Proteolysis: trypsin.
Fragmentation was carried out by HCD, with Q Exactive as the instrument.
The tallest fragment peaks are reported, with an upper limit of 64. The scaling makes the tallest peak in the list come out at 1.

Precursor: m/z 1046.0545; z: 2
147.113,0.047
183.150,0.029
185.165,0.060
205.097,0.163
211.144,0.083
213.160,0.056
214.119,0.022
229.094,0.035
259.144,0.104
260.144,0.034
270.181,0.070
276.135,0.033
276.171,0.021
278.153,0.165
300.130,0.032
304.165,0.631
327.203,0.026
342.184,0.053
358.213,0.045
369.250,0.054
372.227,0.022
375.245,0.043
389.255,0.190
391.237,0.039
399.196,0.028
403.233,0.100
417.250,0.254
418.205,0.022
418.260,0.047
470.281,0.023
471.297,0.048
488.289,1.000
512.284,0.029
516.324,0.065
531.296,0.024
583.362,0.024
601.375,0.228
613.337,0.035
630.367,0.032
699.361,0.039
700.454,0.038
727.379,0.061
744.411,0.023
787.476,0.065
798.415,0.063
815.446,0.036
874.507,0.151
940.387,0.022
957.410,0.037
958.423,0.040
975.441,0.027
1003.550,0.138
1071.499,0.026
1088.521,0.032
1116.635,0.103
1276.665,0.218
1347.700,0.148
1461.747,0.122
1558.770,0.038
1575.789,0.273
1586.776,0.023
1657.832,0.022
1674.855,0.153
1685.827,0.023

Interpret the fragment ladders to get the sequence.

Charge 2+ and m/z 1046.0545 put the neutral mass of the precursor at 2090.094 Da.

Here is the y series, read from the C-terminus and starting from water plus a proton (19.018):
y1 147.113: +128.095 = K
y2 278.153: +131.040 = M
y3 391.237: +113.084 = L/I
y4 488.289: +97.052 = P
y5 601.375: +113.086 = L/I
y7 787.476: +186.101 = a mass that would fit S + V
y8 874.507: +87.031 = S
y9 1003.550: +129.043 = E
y10 1116.635: +113.085 = L/I
y11 1276.665: +160.030 = C(+57.02)
y12 1347.700: +71.035 = A
y13 1461.747: +114.047 = N
y14 1575.789: +114.042 = N
y15 1674.855: +99.066 = V
The gap from the last y ion to the whole peptide (MH+) is 416.25, which corresponds to a gap of unknown composition

Reading from the N-terminal end, the b series starts at a proton (1.007):
b2 205.097: +204.090 = a mass that would fit F + G
b3 304.165: +99.068 = V
b4 417.250: +113.085 = L/I
b5 516.324: +99.074 = V
b6 630.367: +114.043 = N
b7 744.411: +114.044 = N
b8 815.446: +71.035 = A

Together the steps give {204.090}VLVNNAC[Carbamidomethyl]LES{186.101}LPLMK, with each open stretch written as its mass. L stands for leucine or isoleucine, which have the same mass.

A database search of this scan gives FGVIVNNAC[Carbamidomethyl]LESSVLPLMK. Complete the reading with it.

204.090: FG, 204.090 by calculation
186.101: SV, 186.100 by calculation
Peptide mass: 2090.090 Da (calculated).

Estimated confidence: 0.99
Peak identities: y1 = 147.113, int. LP-CO = 183.150, int. VI-CO = 185.165, b2 = 205.097, int. LP = 211.144, int. VI = 213.160, int. VN = 214.119, int. NN = 229.094, y2-H2O = 260.144, int. GVI = 270.181, a3 = 276.171, y2 = 278.153, int. NNA = 300.130, b3 = 304.165, int. IVN = 327.203, int. PLM = 342.184, int. GVIV = 369.250, a4 = 389.255, y3 = 391.237, int. VNNA = 399.196, b4 = 417.250, y4-H2O = 470.281, y4 = 488.289, b5 = 516.324, y5 = 601.375, b6-NH3 = 613.337, b6 = 630.367, b7-NH3 = 727.379, b7 = 744.411, y7 = 787.476, b8-NH3 = 798.415, b8 = 815.446, y8 = 874.507, y9 = 1003.550, y10 = 1116.635, y11 = 1276.665, y12 = 1347.700, y13 = 1461.747, y14-NH3 = 1558.770, y14 = 1575.789, b15-NH3 = 1586.776, y15-NH3 = 1657.832, y15 = 1674.855